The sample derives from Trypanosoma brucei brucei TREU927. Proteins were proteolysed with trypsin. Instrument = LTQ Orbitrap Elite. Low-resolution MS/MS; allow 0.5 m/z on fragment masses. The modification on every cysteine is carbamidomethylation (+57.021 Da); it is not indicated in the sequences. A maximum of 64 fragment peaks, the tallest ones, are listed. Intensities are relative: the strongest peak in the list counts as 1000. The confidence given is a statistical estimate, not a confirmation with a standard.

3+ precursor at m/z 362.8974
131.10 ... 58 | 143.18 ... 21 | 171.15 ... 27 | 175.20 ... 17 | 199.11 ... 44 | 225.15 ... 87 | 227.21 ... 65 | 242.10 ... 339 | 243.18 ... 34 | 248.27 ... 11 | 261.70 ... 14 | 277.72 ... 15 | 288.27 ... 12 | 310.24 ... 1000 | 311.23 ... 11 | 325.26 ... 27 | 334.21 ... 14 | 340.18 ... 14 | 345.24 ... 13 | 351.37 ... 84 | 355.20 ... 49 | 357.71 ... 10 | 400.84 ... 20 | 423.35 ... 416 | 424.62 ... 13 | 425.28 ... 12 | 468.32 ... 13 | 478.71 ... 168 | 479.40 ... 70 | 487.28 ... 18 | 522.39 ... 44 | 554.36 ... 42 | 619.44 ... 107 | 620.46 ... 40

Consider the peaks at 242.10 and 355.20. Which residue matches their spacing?
The residue matching the gap of 113.10 is leucine or isoleucine (L/I), residue mass 113.08.

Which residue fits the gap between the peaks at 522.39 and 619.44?
The match is proline (P): gap 97.05, residue mass 97.05.

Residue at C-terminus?
It is arginine (R).

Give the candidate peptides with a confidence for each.
LQILPPHIR
Est. probability: 0.99

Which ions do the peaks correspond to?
[(310.24, "y5^2"), (423.35, "y7^2"), (242.10, "b2"), (619.44, "y5"), (225.15, "b2-17"), (355.20, "b3"), (522.39, "y4"), (620.46, "y5 M+1")]

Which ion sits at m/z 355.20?
m/z 355.20 represents b3, namely the first 3 residues (LQI), charge 1+.

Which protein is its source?
Large ribosomal subunit protein uL4m (Tb11.02.3810, Q385G8), residues 260 to 268.

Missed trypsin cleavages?
None were missed.

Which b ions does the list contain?
b2 and b3.